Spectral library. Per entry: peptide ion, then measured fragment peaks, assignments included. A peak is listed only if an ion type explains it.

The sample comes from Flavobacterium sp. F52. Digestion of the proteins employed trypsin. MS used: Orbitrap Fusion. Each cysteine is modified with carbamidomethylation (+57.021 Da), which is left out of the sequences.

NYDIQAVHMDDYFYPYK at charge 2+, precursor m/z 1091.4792
> 393.137,540 [b3+]
> 407.228,999 [y3+]
> 424.183,94 [int YPY]
> 506.218,556 [b4+]
> 570.289,405 [y4+]
> 617.255,102 [b5-NH3+]
> 634.280,146 [b5+]
> 688.284,30 [b6-NH3+]
> 705.312,113 [b6+]
> 717.365,118 [y5+]
> 804.392,319 [b7+]
> 880.424,383 [y6+]
> 888.375,77 [b14++]
> 895.405,592 [y14++]
> 941.432,135 [b8+]
> 952.944,66 [y15++]
> 995.440,187 [y7+]
> 1034.447,91 [y16++]
> 1072.484,253 [b9+]
> 1082.476,72 [prec-H2O++]
> 1082.972,275 [prec-NH3++]
> 1083.467,504 [prec-NH3++ M+1]
> 1110.451,187 [y8+]
> 1302.531,245 [b11+]
Certainty: secure

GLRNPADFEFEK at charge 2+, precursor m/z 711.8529
> 276.155,91 [y2+]
> 277.117,108 [int FE]
> 327.213,182 [b3+]
> 405.211,76 [y3-H2O+]
> 423.227,239 [y3+]
> 427.213,62 [b8-H2O++]
> 436.223,103 [b8++]
> 441.254,123 [b4+]
> 500.744,277 [b9++]
> 552.263,241 [y4+]
> 553.224,112 [int FEFE]
> 574.275,112 [b10++]
> 609.342,161 [b6+]
> 618.282,83 [y10-NH3++]
> 699.328,439 [y5+]
> 702.845,288 [prec-H2O++]
> 703.353,446 [prec-H2O++ M+1]
> 724.373,999 [b7+]
> 885.396,88 [y7+]
> 972.492,114 [a9+]
> 1000.480,647 [b9+]
> 1096.492,107 [y9+]
> 1147.550,176 [b10+]
> 1276.586,88 [b11+]
Certainty: secure